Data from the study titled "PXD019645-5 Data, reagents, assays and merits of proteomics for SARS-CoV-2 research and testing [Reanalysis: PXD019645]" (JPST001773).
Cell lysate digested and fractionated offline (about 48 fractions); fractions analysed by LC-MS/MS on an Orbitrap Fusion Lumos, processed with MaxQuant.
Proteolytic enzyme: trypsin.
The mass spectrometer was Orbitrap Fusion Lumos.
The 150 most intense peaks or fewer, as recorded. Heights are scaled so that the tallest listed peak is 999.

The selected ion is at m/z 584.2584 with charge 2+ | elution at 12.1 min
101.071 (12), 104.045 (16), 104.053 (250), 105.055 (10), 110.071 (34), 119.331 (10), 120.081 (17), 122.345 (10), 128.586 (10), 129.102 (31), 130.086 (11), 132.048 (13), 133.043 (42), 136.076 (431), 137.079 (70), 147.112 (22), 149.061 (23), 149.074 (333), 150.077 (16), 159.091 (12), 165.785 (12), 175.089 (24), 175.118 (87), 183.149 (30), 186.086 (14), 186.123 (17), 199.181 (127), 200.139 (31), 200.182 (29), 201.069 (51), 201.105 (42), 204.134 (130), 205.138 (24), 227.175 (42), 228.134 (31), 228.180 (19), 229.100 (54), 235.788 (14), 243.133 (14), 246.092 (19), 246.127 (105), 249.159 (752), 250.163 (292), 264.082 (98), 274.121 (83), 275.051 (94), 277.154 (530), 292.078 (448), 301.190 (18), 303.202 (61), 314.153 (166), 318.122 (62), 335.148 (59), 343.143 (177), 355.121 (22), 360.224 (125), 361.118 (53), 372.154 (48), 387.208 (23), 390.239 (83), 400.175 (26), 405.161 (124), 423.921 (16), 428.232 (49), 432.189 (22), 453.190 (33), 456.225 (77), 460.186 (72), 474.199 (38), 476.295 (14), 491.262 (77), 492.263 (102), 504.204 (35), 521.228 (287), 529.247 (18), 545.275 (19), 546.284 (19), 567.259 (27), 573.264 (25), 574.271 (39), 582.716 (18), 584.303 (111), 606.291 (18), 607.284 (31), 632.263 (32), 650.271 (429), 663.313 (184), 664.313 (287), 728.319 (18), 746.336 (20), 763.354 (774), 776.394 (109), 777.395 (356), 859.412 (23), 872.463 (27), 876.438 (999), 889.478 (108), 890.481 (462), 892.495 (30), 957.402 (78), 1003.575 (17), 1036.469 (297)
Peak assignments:
mz,ion
175.12,y1
335.15,y2
521.23,y3
650.27,y4
763.35,y5
876.44,y6
1036.47,y7
292.08,b2
405.16,b3
318.12,y2-NH3
504.20,y3-NH3
632.26,y4-H2O
859.41,y6-NH3
264.08,a2
387.21,internal C(cam)LL
104.05,immonium M
133.04,immonium C(cam)
159.09,immonium W
105.06,immonium M iso1
First choice: MC(cam)LLEWC(cam)R (confidence 99%)
Mods: carbamidomethylation on C2 and carbamidomethylation on C7
Monoisotopic mass: 1166.5035 Da
Share of listed intensity explained: 37%
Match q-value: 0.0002
Order not fixed by the main ion series: none